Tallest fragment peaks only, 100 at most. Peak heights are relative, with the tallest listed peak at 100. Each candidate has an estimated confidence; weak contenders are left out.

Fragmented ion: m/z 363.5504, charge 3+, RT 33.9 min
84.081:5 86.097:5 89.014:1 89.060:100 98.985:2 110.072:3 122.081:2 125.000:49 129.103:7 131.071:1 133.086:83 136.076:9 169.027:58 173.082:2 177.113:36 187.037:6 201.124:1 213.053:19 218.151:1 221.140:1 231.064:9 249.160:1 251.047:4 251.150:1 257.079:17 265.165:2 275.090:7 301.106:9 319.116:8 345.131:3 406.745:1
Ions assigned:
218.15	y2+
406.75	y7++
201.12	y2-NH3+
249.16	a2+
84.08	imm K-NH3
86.10	imm L/I
110.07	imm H
136.08	imm Y
Leading candidate: YLHKVVMKA [0.90]
Chemical formula: C51H85N13O11S | Calculated monoisotopic mass: 1087.6212 Da | Explained intensity: 6% | Cleavages seen: 2 of 8 | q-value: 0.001 | Organism: Homo sapiens | Order not fixed by the main ion series: Y1-L2, H3-M7, K8-A9

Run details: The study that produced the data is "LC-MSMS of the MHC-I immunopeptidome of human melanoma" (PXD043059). Taxon: Homo sapiens. The workflow contained no protease digestion step. For these measurements the instrument was orbitrap.